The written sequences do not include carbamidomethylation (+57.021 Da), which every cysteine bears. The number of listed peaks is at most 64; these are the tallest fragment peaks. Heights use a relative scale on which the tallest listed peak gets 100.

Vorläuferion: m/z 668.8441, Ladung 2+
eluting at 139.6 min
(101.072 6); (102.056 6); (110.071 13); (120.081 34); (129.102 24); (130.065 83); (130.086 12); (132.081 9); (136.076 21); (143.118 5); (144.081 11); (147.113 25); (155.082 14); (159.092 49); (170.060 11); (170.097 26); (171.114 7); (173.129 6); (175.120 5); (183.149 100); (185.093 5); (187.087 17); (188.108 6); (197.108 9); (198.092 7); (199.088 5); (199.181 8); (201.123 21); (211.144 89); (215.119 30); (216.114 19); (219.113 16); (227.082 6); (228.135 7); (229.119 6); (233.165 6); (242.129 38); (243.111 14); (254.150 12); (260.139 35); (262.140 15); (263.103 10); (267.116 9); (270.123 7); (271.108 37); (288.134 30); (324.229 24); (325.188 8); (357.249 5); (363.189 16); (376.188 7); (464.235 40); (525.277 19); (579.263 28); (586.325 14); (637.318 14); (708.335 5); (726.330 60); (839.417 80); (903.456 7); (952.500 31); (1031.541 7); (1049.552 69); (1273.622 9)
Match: WTPLLFDTTDK (confident, 99%)
Chemical formula: C63H93N13O19; Backbone bonds with an ion: 9 of 10; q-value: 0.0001; Taxon: Caenorhabditis elegans; Neutral mass: 1335.674 Da; Residues the ladder does not order: W1-T2
Peak assignments: 183.15: internal-PL-28 | 211.14: internal-PL | 839.42: y7 | 1049.55: y9 | 726.33: y6 | 159.09: immonium W | 464.24: y4 | 260.14: a2 | 120.08: immonium F | 952.50: y8 | 288.13: b2 | 579.26: y5 | 147.11: y1 | 324.23: internal-PLL | 129.10: y1-18 | 525.28: y9^2 | 363.19: y3 | 262.14: y2 | 586.33: internal-PLLFD | 130.09: y1-17 | 263.10: internal-FD | 270.12: b2-18 | 1031.54: y9-18 | 376.19: internal-LFD

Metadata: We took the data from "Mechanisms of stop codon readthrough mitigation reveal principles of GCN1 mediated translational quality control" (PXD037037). The study covers Caenorhabditis elegans and Homo sapiens. The digesting enzyme was trypsin. MS2 spectra: HCD, acquired on Q Exactive HF.